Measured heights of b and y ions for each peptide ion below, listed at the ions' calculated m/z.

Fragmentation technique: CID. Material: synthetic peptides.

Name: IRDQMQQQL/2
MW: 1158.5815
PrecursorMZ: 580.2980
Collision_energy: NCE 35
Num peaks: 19
257.14 3 b4^2
260.16 7 y2
270.19 8 b2
385.22 4 b3
386.69 2 b6^2
388.22 9 y3
450.72 10 b7^2
513.28 8 b4
514.75 100 b8^2
516.28 11 y4
523.76 3 y8^2
644.32 18 b5
647.32 4 y5
772.38 34 b6
775.38 1 y6
890.40 8 y7
900.44 26 b7
1028.49 2 b8
1046.50 1 y8

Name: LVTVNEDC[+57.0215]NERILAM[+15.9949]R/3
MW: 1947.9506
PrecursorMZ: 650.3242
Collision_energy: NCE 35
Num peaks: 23
213.16 3 b2
310.18 1 y5^2
314.21 2 b3
322.15 1 y2
388.23 1 y6^2
393.19 1 y3
413.28 1 b4
452.76 1 y7^2
506.28 1 y4
527.32 1 b5
589.79 4 y9^2
619.36 1 y5
647.31 1 y10^2
665.81 1 b11^2
711.83 5 y11^2
722.35 1 b12^2
768.85 29 y12^2
771.39 1 b7
775.46 1 y6
778.89 1 b13^2
818.38 12 y13^2
868.91 100 y14^2
918.44 3 y15^2

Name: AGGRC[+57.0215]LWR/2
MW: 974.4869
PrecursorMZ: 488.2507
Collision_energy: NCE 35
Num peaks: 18
175.12 50 y1
186.09 2 b3
251.61 1 b5^2
308.16 5 b6^2
317.66 3 y4^2
342.19 19 b4
361.20 37 y2
395.71 5 y5^2
401.19 12 b7^2
424.22 14 y6^2
452.73 13 y7^2
474.28 35 y3
502.22 9 b5
615.30 43 b6
634.31 59 y4
790.41 1 y5
801.38 100 b7
847.44 4 y6

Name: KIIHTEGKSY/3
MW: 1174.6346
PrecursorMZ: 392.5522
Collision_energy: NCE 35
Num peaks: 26
178.14 2 b3^2
182.08 94 y1
199.11 4 y3^2
227.62 5 y4^2
242.19 3 b2
246.67 12 b4^2
269.11 32 y2
292.14 3 y5^2
297.19 10 b5^2
342.66 51 y6^2
355.27 7 b3
361.71 13 b6^2
397.21 2 y3
411.19 18 y7^2
454.27 100 b8^2
467.74 90 y8^2
492.33 21 b4
497.79 43 b9^2
524.28 74 y9^2
583.27 10 y5
593.38 3 b5
684.32 12 y6
722.42 1 b6
779.44 3 b7
821.38 3 y7
934.46 1 y8

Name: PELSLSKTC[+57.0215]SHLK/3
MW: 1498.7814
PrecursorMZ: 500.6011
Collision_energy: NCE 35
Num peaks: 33
147.11 1 y1
199.13 12 y3^2
227.10 21 b2
260.20 5 y2
322.66 1 y5^2
340.19 7 b3
373.19 7 y6^2
378.22 1 b7^2
397.26 3 y3
427.22 3 b4
428.74 6 b8^2
437.23 5 y7^2
480.75 14 y8^2
484.29 10 y4
508.76 1 b9^2
537.29 5 y9^2
540.30 4 b5
552.27 1 b10^2
580.81 36 y10^2
620.80 8 b11^2
627.33 5 b6
637.35 100 y11^2
644.32 10 y5
677.35 14 b12^2
701.87 33 y12^2
745.37 11 y6
755.43 5 b7
873.46 2 y7
960.49 1 y8
1016.51 1 b9
1073.58 1 y9
1103.54 1 b10
1160.61 1 y10

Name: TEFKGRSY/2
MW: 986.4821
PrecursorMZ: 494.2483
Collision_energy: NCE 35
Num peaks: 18
182.08 1 y1
231.10 23 b2
269.11 1 y2
305.67 3 y5^2
360.20 3 b6^2
378.17 5 b3
379.20 100 y6^2
403.71 4 b7^2
425.21 1 y3
443.72 4 y7^2
482.24 42 y4
506.26 1 b4
563.28 1 b5
610.33 23 y5
719.38 2 b6
757.40 42 y6
806.42 1 b7
886.44 1 y7